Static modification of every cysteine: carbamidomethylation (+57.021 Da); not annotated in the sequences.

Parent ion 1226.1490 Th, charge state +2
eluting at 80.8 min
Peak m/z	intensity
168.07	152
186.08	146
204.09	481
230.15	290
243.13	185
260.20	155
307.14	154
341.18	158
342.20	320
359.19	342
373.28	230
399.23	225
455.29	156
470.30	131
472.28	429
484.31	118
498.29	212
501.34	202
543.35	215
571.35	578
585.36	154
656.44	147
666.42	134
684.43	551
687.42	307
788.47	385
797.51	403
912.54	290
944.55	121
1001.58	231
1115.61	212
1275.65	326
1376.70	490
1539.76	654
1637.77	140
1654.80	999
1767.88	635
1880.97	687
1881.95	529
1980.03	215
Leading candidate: TKELVLLDYTCNGGVTWQLLK
Certainty: almost certain, 99%
Mods: only the fixed ones; Molecular formula: C111H179N27O33S; Theoretical neutral mass: 2450.2879 Da; Precursor error: -1.8 ppm; From protein: Reelin (DPMN_004902, A0A9D4RW06); Location: 905-925; Organism: Dreissena polymorpha; Observed mass: 2450.283 Da
Fragment matches: 260.20 y2 | 373.28 y3 | 501.34 y4 | 687.42 y5 | 788.47 y6 | 944.55 y8 | 1001.58 y9 | 1115.61 y10 | 1275.65 y11 | 1376.70 y12 | 1539.76 y13 | 1654.80 y14 | 1767.88 y15 | 1880.97 y16 | 1980.03 y17 | 230.15 b2 | 359.19 b3 | 472.28 b4 | 571.35 b5 | 684.43 b6 | 797.51 b7 | 912.54 b8 | 484.31 y4-NH3 | 1637.77 y14-NH3 | 341.18 b3-H2O | 666.42 b6-H2O | 543.35 a5 | 656.44 a6 | 243.13 internal EL | 342.20 internal ELV | 455.29 internal ELVL | 470.30 internal KELV

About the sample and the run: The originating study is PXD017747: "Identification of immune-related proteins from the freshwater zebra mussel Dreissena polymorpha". The sample material stems from Dreissena polymorpha. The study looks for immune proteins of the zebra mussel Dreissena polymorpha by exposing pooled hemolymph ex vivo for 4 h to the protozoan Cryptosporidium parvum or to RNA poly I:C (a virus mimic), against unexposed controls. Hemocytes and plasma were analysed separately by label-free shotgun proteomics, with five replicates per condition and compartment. Digestion enzyme: trypsin. Instrument of acquisition: Q Exactive HF.